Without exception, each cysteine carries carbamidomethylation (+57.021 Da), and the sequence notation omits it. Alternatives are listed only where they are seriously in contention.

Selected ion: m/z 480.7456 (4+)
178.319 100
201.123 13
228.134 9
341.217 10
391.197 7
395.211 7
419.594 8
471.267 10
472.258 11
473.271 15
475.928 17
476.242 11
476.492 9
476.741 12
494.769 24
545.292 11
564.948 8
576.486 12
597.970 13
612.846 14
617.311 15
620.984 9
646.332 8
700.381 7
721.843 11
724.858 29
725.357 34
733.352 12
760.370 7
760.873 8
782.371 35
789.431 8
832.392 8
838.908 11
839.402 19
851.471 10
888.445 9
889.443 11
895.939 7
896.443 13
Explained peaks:
b3 228.134
b4 341.217
c5 473.271
p-H2O++++ 476.242
p-NH3++++ 476.492
p-NH3++++ iso1 476.741
c9++ 494.769
c10++ 545.292
y15+++ 564.948
y16+++ 597.970
c14++ 724.858
c14++ iso1 725.357
c15++ 782.371
z8 832.392
z15++ 838.908
c16++ 839.402
c8 851.471
z16++ 888.445
c17++ 895.939
y16++ 896.443
Interpretation: AGVLDHLQHTSNSADNLK
Assignment confidence: almost certain, 99%
Modified residues: none
Molecular formula: C80H130N26O29
Theoretical neutral mass: 1918.9497 Da
Mass error: +1.9 ppm
Intensity explained: 50%
Cleavages seen: 11 of 17
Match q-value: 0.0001
Order taken from the database: A1-G2, H6-Q8, S11-A14

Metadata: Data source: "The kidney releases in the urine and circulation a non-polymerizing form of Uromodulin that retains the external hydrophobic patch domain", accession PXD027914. Recorded for this sample: organism: Homo sapiens; method: Orbitrap Fusion Lumos, trypsin digest, EThcD. Proteins were digested with trypsin. Fragmentation was carried out by EThcD.